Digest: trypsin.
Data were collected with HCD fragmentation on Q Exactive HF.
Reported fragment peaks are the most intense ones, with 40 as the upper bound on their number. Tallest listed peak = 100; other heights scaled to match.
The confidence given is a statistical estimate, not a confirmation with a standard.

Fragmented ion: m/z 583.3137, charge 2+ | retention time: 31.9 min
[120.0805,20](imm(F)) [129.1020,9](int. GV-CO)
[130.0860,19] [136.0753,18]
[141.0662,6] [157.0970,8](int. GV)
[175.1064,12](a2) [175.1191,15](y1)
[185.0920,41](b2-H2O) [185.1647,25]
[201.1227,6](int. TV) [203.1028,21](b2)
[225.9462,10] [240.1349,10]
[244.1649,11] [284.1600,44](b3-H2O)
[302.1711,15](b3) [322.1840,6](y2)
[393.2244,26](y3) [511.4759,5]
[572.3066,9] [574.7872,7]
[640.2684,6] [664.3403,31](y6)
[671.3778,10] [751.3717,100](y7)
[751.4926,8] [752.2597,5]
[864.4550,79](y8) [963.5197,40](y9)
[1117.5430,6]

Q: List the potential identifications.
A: TTVISGVDAFR, probability 0.99

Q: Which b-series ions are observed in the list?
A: b2 and b3.